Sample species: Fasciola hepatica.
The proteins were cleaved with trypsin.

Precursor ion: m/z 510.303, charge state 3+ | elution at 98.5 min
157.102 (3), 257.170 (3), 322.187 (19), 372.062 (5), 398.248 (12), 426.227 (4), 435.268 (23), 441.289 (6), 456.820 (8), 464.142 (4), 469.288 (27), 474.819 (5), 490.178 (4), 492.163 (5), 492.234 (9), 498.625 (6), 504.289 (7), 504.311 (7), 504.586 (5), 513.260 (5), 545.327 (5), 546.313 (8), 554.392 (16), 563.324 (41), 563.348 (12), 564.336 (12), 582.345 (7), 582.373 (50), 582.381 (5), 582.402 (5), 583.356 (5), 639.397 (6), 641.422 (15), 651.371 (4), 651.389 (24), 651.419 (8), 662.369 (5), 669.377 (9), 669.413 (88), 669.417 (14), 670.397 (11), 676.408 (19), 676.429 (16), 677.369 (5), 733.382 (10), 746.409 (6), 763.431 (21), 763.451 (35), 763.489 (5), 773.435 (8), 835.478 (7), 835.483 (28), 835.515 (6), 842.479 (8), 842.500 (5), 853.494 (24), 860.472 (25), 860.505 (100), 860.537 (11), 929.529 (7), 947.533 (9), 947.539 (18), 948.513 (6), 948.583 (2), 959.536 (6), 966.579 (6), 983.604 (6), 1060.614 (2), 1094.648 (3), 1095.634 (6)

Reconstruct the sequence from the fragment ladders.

Precursor (3+) at m/z 510.303: neutral mass 1527.887 Da.

For the y series, read from the C-terminus and start from water plus a proton (19.018):
y2 322.187: +303.169 = perhaps F + R (order unknown)
y3 435.268: +113.081 = L/I
y4 563.324: +128.056 = Q
y5 676.408: +113.084 = L/I
y6 763.451: +87.043 = S
y7 860.505: +97.054 = P
y8 947.533: +87.028 = S
y9 1060.614: +113.081 = L/I
From the last y ion to the intact peptide (MH+): 468.28 = an unread stretch

b series read N-terminus first; origin at a proton (1.007):
b(n) 398.248: +397.241 = an unread stretch
b(n) 469.288: +71.040 = A
b(n) 582.373: +113.085 = L/I
b(n) 669.413: +87.040 = S
b(n) 853.494: +184.081 = perhaps P + S (order unknown)
b(n) 966.579: +113.085 = L/I
b(n) 1094.648: +128.069 = Q
Delta (MH+ - H2O - last b): 416.24 = an unread stretch

Combined: (397.241 Da)ALSPSLQL(303.169 Da). These steps give only the mass of each gap. Any L could be I.

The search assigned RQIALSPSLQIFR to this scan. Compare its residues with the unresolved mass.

RQI accounts for the 397.241 gap (calc. 397.244).
FR accounts for the 303.169 gap (calc. 303.170).
The peptide's calculated mass is 1527.889 Da.

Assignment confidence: 99%
Ions assigned: 860.51 -> y7, 669.41 -> b6, 582.37 -> b5, 563.32 -> y4, 763.45 -> y6, 469.29 -> b4, 651.39 -> b6-18, 853.49 -> b8, 435.27 -> y3, 676.41 -> y5, 322.19 -> y2, 398.25 -> b3, 947.53 -> y8, 669.38 -> b12-17^2, 842.48 -> y7-18, 546.31 -> y4-17, 835.48 -> b8-18, 929.53 -> y8-18, 966.58 -> b9, 746.41 -> y6-17, 257.17 -> a2, 1094.65 -> b10, 1060.61 -> y9